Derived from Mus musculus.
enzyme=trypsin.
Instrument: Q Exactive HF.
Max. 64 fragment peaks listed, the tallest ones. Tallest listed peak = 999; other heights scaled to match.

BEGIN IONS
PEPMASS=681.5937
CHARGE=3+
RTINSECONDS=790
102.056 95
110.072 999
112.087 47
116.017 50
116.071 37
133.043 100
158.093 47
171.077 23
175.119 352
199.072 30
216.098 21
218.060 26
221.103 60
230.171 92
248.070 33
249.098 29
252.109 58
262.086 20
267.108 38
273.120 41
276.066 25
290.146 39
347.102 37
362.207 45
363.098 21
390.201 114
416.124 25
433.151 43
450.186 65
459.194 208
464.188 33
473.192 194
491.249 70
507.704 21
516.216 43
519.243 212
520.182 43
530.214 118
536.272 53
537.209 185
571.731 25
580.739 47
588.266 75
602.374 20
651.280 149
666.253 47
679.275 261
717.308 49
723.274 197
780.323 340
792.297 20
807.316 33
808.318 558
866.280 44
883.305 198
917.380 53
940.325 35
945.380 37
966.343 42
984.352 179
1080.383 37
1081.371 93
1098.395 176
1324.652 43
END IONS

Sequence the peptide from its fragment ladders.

Converting the precursor at m/z 681.5937 (3+) to neutral mass gives 2041.759 Da.

y ladder, starting at 19.018 for water plus a proton, read from the C-terminus:
y1 175.119: +156.101 = R
y2 290.146: +115.027 = D
y4 537.209: +247.063 = a gap that may be C(+57.02) + S (this step gives no order)
y5 666.253: +129.044 = E
y6 723.274: +57.021 = G
y7 883.305: +160.031 = C(+57.02)
y8 984.352: +101.047 = T
y9 1098.395: +114.043 = N
Between the last y ion and the whole peptide (MH+): 944.37 = an open gap

b series from the N-terminal end, starting value H+ (1.007):
b1 390.201: +389.194 = C(+57.02) with the terminal +229.16
b2 519.243: +129.042 = E
b3 679.275: +160.032 = C(+57.02)
b4 808.318: +129.043 = E
b5 945.380: +137.062 = H

Combined: (tmt)-C(cam)EC(cam)EHNTC(cam)GE<gap 247.063>DR. These steps give only the mass of each gap.

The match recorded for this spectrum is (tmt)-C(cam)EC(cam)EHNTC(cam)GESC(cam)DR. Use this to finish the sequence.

SC(cam) weighs 247.063, for the gap of 247.063.
Whole peptide: calculated 2041.755 Da, measured 2041.759.

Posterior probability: 0.99
Peak annotations: 102.06 E immonium, 110.07 H immonium, 112.09 R-NH3 immonium, 133.04 C(cam) immonium, 158.09 y1-NH3, 175.12 y1, 216.10 int. NT, 218.06 int. C(cam)G, 230.17 cleaved tag, 248.07 int. SC(cam), 249.10 int. EH-H2O, 252.11 int. HN, 262.09 int. TC(cam), 267.11 int. EH, 273.12 y2-NH3, 276.07 int. C(cam)D, 290.15 y2, 347.10 int. C(cam)GE, 362.21 a1, 363.10 int. SC(cam)D, 390.20 b1, 433.15 y3-NH3, 464.19 b5-H2O++, 473.19 b5++, 491.25 a2, 519.24 b2, 520.18 y4-NH3, 530.21 b6++, 537.21 y4, 571.73 b7-H2O++, 580.74 b7++, 651.28 a3, 666.25 y5, 679.28 b3, 723.27 y6, 780.32 a4, 808.32 b4, 866.28 y7-NH3, 883.31 y7, 917.38 a5, 945.38 b5, 966.34 y8-H2O, 984.35 y8, 1080.38 y9-H2O, 1081.37 y9-NH3, 1098.40 y9